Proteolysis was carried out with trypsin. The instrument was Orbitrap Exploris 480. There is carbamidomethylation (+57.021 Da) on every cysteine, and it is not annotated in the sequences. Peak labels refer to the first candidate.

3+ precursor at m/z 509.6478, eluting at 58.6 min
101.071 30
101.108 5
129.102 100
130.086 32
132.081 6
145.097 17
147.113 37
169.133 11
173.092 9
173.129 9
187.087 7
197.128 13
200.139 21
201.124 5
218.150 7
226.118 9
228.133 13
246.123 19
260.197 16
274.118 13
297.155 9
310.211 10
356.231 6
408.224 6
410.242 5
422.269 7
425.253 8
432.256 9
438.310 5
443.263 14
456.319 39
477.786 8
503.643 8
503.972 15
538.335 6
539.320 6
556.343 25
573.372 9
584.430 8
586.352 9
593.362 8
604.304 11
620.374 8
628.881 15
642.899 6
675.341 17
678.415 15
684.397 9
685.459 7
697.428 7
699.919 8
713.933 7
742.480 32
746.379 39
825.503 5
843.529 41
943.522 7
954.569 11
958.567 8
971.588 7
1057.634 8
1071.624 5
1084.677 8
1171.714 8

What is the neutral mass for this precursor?
1525.922 Da = 3 × (m/z − 1.00728).

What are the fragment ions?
[(101.07, "Q immonium"), (101.11, "a1"), (129.10, "y1-H2O"), (130.09, "y1-NH3"), (147.11, "y1"), (169.13, "int PV-CO"), (173.13, "int LS-CO"), (197.13, "int PV"), (200.14, "int NL-CO"), (201.12, "int LS"), (226.12, "b2-NH3"), (228.13, "int NL"), (260.20, "y2"), (310.21, "int PVL"), (356.23, "b3"), (422.27, "y8²⁺"), (425.25, "b4-H2O"), (438.31, "y4-H2O"), (443.26, "b4"), (456.32, "y4"), (477.79, "y9-NH3²⁺"), (503.64, "precursor-H2O³⁺"), (503.97, "precursor-NH3³⁺"), (538.34, "b5-H2O"), (539.32, "b5-NH3"), (556.34, "b5"), (586.35, "y11²⁺"), (642.90, "y12²⁺"), (684.40, "b6"), (685.46, "y6"), (699.92, "y13²⁺"), (742.48, "y7"), (843.53, "y8"), (943.52, "b9"), (954.57, "y9-NH3"), (971.59, "y9"), (1071.62, "b10"), (1084.68, "y10"), (1171.71, "y11")]

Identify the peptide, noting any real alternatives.
1) KNLSLQTGTKPVLK, 0.99

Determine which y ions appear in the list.
y1, y2, y4, y6, y7, y8, y9, y10, y11, y12 and y13.